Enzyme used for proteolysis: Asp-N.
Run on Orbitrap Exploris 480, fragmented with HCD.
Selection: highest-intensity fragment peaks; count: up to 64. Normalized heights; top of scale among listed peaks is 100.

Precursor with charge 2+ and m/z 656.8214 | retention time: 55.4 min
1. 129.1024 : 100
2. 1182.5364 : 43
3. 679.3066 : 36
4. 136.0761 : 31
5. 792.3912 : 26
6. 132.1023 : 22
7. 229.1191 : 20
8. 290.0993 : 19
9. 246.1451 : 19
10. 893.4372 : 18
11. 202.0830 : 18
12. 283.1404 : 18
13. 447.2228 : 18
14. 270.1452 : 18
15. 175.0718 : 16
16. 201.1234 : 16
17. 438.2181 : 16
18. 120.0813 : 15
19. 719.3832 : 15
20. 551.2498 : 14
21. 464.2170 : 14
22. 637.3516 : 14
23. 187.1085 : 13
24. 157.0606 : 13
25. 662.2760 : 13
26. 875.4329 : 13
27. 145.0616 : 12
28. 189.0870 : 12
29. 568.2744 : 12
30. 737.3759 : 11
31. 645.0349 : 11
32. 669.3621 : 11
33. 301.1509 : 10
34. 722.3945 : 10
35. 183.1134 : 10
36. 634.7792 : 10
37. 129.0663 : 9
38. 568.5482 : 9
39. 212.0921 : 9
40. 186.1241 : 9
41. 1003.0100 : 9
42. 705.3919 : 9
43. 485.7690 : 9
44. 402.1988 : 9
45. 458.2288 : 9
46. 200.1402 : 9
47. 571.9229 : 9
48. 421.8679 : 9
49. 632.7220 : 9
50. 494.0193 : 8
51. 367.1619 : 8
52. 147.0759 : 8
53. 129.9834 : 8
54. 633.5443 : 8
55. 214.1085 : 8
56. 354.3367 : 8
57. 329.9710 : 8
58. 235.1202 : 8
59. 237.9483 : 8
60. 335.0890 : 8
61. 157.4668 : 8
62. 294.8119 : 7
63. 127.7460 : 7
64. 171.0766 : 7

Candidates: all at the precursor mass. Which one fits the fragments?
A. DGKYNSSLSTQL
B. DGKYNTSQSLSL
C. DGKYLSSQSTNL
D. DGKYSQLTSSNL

Chosen: D (DGKYSQLTSSNL). b and y ions matched in the spectrum: 3 for A, 4 for B, 4 for C and 9 for D.

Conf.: 99%
Matched peaks:
  132.1023 y1
  136.0761 immonium Y
  145.0616 a2
  229.1191 y2-NH3
  246.1451 y2
  283.1404 b3-H2O
  301.1509 b3
  402.1988 y4-H2O
  438.2181 b8-H2O 2+
  447.2228 b8 2+
  464.2170 b4
  551.2498 b5
  662.2760 b6-NH3
  679.3066 b6
  792.3912 b7
  875.4329 b8-H2O
  893.4372 b8